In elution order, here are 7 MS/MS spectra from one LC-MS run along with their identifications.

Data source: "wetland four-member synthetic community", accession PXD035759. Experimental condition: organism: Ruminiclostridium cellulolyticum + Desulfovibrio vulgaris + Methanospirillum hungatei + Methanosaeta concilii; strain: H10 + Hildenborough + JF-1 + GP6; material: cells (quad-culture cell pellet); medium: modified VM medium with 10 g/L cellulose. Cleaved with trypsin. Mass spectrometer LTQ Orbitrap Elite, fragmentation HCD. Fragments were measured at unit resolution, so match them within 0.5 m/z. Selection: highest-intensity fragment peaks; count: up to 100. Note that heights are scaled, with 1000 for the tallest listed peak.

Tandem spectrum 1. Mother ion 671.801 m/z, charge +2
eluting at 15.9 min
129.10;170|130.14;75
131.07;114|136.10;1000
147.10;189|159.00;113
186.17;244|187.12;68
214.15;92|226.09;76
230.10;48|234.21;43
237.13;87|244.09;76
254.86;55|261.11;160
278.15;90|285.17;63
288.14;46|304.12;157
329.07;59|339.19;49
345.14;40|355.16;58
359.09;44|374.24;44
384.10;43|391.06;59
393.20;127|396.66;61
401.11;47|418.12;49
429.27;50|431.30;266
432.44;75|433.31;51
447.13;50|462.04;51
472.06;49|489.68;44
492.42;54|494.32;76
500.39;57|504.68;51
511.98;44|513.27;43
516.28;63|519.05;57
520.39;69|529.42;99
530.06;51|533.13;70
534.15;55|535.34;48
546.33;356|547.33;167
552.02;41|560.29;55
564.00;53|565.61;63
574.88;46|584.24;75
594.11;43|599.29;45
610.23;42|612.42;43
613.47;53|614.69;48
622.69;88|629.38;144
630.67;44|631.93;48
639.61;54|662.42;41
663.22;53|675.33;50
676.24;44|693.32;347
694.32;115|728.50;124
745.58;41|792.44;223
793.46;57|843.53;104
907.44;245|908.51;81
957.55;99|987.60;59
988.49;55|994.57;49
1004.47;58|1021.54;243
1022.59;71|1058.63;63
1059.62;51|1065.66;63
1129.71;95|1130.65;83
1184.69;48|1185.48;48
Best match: GTYNDVM[Oxidation]N[Deamidated]GLNK, confident
Assigned peaks: 147.10 = y1, 261.11 = y2, 374.24 = y3, 431.30 = y4, 546.33 = y5, 693.32 = y6, 792.44 = y7, 907.44 = y8, 1021.54 = y9, 159.00 = b2, 129.10 = y1-H2O, 675.33 = y6-H2O, 1004.47 = y9-NH3, 304.12 = b3-H2O, 418.12 = b4-H2O, 533.13 = b5-H2O, 131.07 = a2, 136.10 = imm. Y, 432.44 = y4 iso1, 547.33 = y5 iso1, 694.32 = y6 iso1, 793.46 = y7 iso1, 908.51 = y8 iso1, 1022.59 = y9 iso1

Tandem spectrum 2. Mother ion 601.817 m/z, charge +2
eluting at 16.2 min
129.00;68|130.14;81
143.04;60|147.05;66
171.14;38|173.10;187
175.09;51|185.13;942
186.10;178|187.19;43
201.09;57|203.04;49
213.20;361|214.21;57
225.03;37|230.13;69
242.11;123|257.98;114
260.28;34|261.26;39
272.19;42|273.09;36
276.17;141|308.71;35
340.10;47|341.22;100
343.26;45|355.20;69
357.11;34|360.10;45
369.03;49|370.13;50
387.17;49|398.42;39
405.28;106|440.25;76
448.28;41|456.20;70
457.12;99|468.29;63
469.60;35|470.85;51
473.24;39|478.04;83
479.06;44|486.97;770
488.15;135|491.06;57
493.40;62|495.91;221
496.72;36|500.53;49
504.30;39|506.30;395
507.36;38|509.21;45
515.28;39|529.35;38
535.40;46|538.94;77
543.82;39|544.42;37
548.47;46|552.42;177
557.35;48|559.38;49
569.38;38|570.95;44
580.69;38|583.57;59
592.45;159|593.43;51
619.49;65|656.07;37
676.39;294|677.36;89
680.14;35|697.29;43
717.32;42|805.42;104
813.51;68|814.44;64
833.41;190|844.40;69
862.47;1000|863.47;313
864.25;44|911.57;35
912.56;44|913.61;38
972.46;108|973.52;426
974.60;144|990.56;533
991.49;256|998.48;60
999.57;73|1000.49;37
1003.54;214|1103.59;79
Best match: VLQGQ[Deamidated]GITEEK, confident
Assigned peaks: 276.17 = y2, 405.28 = y3, 506.30 = y4, 676.39 = y6, 805.42 = y7, 862.47 = y8, 990.56 = y9, 495.91 = y9^2, 1103.59 = y10, 552.42 = y10^2, 213.20 = b2, 341.22 = b3, 398.42 = b4, 130.14 = y1-NH3, 844.40 = y8-H2O, 972.46 = y9-H2O, 973.52 = y9-NH3, 486.97 = y9-H2O^2, 185.13 = a2, 507.36 = y4 iso1, 677.36 = y6 iso1, 863.47 = y8 iso1, 974.60 = y9-NH3 iso1, 991.49 = y9 iso1

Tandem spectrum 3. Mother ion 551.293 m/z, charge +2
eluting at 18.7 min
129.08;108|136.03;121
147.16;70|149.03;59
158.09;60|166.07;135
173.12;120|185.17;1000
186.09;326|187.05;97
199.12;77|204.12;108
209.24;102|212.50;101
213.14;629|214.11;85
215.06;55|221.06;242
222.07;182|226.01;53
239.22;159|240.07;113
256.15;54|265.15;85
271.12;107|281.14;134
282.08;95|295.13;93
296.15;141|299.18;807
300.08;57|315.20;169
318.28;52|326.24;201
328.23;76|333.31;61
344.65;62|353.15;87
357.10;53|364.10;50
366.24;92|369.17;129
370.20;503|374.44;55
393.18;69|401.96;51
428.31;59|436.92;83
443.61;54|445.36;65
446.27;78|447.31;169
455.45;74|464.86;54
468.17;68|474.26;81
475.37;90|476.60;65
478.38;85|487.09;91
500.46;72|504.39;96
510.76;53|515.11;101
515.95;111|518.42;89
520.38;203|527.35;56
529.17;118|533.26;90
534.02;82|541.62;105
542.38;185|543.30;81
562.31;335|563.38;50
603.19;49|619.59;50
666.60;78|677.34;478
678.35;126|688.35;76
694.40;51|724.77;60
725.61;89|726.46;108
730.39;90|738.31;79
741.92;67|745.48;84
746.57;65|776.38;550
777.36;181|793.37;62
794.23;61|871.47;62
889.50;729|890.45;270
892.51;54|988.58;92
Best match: IVIVDN[Deamidated]GGEGK, confident
Assigned peaks: 147.16 = y1, 204.12 = y2, 333.31 = y3, 447.31 = y5, 562.31 = y6, 677.34 = y7, 776.38 = y8, 889.50 = y9, 445.36 = y9^2, 988.58 = y10, 213.14 = b2, 326.24 = b3, 129.08 = y1-H2O, 315.20 = y3-H2O, 871.47 = y9-H2O, 694.40 = b7-H2O, 185.17 = a2, 542.38 = precursor-H2O^2, 563.38 = y6 iso1, 678.35 = y7 iso1, 777.36 = y8 iso1, 890.45 = y9 iso1

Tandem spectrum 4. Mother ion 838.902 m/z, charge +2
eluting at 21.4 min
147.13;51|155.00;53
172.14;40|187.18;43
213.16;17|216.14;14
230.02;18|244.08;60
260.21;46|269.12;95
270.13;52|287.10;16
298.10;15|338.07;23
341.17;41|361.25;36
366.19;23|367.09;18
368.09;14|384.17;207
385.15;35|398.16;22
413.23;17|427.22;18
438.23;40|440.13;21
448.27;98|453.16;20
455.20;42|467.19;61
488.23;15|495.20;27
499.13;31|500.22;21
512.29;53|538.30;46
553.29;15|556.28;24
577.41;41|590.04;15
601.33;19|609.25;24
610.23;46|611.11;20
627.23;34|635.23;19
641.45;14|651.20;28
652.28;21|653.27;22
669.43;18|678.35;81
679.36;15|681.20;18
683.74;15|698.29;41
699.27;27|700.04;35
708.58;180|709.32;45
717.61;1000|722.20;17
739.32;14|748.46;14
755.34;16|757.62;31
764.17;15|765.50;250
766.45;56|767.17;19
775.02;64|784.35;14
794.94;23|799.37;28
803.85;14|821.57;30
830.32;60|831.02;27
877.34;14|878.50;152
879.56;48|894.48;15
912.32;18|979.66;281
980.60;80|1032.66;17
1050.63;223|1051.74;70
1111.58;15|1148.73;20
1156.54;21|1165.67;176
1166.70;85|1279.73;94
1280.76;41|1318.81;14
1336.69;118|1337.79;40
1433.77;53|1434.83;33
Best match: AGDPGNDATLSTESTIK, confident
Assigned peaks: 147.13 = y1, 260.21 = y2, 361.25 = y3, 448.27 = y4, 577.41 = y5, 678.35 = y6, 765.50 = y7, 878.50 = y8, 979.66 = y9, 1050.63 = y10, 1165.67 = y11, 1279.73 = y12, 1336.69 = y13, 1433.77 = y14, 717.61 = y14^2, 775.02 = y15^2, 244.08 = b3, 341.17 = b4, 398.16 = b5, 512.29 = b6, 627.23 = b7, 698.29 = b8, 799.37 = b9, 708.58 = y14-H2O^2, 495.20 = b6-NH3, 609.25 = b7-H2O, 610.23 = b7-NH3, 611.11 = b7-NH3 iso1, 679.36 = y6 iso1, 766.45 = y7 iso1, 879.56 = y8 iso1, 980.60 = y9 iso1, 1051.74 = y10 iso1, 1166.70 = y11 iso1, 1280.76 = y12 iso1, 1337.79 = y13 iso1, 1434.83 = y14 iso1

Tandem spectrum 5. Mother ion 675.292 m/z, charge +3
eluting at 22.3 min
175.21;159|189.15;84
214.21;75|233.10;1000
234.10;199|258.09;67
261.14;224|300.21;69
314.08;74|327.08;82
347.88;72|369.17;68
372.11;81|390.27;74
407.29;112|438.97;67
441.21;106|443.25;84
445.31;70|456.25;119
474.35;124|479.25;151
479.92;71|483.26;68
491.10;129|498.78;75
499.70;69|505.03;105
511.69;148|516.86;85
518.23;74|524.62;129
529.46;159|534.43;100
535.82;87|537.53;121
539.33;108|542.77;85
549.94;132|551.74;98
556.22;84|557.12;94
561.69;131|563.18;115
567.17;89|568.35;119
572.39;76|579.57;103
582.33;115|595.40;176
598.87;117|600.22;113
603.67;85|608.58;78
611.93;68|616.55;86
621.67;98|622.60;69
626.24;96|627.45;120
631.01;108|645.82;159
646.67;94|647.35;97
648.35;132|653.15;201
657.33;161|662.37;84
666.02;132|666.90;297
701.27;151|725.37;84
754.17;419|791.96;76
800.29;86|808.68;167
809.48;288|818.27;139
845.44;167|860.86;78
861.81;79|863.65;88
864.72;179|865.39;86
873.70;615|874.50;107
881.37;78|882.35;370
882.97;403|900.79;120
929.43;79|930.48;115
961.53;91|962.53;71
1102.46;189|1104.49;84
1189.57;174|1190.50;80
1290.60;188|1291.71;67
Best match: FIEQSETSEQW[Dioxidation]ADEHR, fairly confident
Assigned peaks: 175.21 = y1, 441.21 = y3, 556.22 = y4, 627.45 = y5, 845.44 = y6, 1102.46 = y8, 551.74 = y8^2, 1189.57 = y9, 595.40 = y9^2, 1290.60 = y10, 645.82 = y10^2, 754.17 = y12^2, 882.35 = y14^2, 261.14 = b2, 390.27 = b3, 518.23 = b4, 539.33 = y4-NH3, 873.70 = y14-H2O^2, 233.10 = a2, 1190.50 = y9 iso1, 1291.71 = y10 iso1

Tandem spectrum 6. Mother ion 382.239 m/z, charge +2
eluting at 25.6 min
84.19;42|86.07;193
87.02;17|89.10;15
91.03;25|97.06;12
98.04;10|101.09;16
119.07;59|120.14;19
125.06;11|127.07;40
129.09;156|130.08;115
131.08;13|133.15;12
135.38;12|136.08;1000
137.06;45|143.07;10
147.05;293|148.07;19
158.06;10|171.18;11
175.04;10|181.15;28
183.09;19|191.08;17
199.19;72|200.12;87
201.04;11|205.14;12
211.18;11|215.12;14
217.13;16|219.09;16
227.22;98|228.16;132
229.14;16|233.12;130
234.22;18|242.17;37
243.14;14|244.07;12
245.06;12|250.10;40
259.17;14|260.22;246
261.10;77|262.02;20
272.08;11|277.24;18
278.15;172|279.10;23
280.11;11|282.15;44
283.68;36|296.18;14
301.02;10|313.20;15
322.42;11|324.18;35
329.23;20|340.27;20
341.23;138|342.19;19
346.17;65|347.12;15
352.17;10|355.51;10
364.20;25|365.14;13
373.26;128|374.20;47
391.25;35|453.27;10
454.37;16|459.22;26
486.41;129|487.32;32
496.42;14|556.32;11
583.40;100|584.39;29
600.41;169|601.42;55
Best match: KVYLIGA, fairly confident
Assigned peaks: 147.05 = y2, 260.22 = y3, 228.16 = b2, 391.25 = b3, 129.09 = y2-H2O, 242.17 = y3-H2O, 486.41 = b4-H2O, 600.41 = b5-NH3, 200.12 = a2, 86.07 = imm. L/I, 136.08 = imm. Y, 601.42 = b5-NH3 iso1

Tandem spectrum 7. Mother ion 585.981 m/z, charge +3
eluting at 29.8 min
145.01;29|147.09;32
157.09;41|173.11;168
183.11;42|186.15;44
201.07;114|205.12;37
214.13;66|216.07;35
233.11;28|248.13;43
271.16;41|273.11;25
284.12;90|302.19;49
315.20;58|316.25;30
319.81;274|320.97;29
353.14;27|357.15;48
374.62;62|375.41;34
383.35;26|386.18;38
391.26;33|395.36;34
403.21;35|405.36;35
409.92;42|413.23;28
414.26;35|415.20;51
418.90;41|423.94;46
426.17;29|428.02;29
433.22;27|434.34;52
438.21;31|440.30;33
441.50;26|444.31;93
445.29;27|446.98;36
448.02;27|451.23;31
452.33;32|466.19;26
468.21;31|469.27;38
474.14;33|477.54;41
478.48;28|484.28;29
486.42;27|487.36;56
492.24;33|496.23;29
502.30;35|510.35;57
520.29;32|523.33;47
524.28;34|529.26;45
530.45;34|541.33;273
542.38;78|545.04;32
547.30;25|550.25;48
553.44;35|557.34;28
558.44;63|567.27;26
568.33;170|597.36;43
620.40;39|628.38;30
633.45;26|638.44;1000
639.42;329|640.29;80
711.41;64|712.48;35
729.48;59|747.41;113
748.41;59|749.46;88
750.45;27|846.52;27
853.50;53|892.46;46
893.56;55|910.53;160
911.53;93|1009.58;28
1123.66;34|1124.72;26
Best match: VTTMSINVGSQPPPVTK, confident
Assigned peaks: 147.09 = y1, 248.13 = y2, 444.31 = y4, 541.33 = y5, 638.44 = y6, 319.81 = y6^2, 853.50 = y8, 910.53 = y9, 1009.58 = y10, 1123.66 = y11, 201.07 = b2, 302.19 = b3, 433.22 = b4, 520.29 = b5, 633.45 = b6, 747.41 = b7, 846.52 = b8, 523.33 = y5-H2O, 620.40 = y6-H2O, 749.46 = y7-NH3, 183.11 = b2-H2O, 284.12 = b3-H2O, 502.30 = b5-H2O, 173.11 = a2, 445.29 = y4 iso1, 542.38 = y5 iso1, 639.42 = y6 iso1, 750.45 = y7-NH3 iso1, 911.53 = y9 iso1, 1124.72 = y11 iso1